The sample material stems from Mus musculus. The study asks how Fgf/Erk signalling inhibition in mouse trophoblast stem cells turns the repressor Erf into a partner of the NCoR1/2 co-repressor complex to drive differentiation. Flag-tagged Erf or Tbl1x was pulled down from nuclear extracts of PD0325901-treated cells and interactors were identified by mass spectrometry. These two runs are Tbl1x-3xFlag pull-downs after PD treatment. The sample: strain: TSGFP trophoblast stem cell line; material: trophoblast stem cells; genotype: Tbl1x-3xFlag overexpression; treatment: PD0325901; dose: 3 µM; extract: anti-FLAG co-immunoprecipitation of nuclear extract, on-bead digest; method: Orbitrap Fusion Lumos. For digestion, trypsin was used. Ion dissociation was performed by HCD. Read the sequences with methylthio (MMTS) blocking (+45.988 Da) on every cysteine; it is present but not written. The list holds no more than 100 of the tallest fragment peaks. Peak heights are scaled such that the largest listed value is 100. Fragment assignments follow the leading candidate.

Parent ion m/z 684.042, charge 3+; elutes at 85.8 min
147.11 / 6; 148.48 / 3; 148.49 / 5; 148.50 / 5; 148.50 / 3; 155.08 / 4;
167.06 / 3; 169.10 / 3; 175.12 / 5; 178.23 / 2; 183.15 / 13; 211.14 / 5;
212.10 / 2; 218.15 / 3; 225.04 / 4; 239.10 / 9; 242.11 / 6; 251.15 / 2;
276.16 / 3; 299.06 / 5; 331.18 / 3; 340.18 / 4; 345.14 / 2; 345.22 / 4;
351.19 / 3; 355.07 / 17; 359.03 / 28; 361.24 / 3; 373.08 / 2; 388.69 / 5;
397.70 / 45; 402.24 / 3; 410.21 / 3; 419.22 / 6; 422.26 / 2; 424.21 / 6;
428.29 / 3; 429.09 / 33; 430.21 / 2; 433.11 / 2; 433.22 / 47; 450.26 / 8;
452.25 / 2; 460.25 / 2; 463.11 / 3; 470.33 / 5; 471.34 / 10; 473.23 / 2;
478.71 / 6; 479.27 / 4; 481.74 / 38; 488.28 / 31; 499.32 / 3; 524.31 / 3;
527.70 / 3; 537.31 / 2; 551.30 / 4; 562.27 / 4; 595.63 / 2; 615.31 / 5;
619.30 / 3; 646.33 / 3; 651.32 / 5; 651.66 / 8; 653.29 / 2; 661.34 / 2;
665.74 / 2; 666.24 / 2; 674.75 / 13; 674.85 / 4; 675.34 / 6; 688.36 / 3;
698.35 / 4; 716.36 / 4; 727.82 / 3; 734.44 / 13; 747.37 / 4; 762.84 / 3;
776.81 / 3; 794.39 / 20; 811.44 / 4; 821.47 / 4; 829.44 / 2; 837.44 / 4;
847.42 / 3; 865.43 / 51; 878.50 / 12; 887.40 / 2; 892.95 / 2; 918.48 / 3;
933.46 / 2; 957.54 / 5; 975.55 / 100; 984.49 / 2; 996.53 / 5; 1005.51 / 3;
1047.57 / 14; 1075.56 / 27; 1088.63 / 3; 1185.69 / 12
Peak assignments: y1 +K 147.11, y3 +TI 361.24, y4 +Y 524.31, y6 +PL 734.44, y7 +S 821.47, y8 +G 878.50, y9 +P 975.55, y9^2 488.28, y10 +I 1088.63, y11 +P 1185.69, b3 +RGH 351.19, b4 +V 450.26, b5 +T 551.30, b5^2 276.16, b6^2 +Q 340.18, b7 +D 794.39, b7^2 397.70, b8 +A 865.43, b8^2 433.22, b9^2 +P 481.74, b10 +I 1075.56, y7-18^2 402.24, y9-18 957.54, y9-18^2 479.27, b6-18^2 331.18, b7-18^2 388.69, b8-18 847.42, b8-18^2 424.21, b9-17^2 473.23, b14-18^2 698.35, a4 422.26, a8 837.44, a10 1047.57, int. PG 155.08, int. AP 169.10, int. PI-28 183.15, int. PI 211.14, int. PGS 242.11, int. TQD 345.14, int. PIPGS 452.25, int. PGSPLY 615.31
Top candidate: RGHVTQDAPIPGSPLYTIK
Probability: 99%
Other contenders: none in contention
Chemical formula: C92H148N26O27 | Intensity explained: 65% | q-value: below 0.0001 | Protein's organism: Mus musculus | Precursor neutral mass: 2049.104 Da | Residues whose order the peaks leave open: R1-H3, P14-L15, T17-I18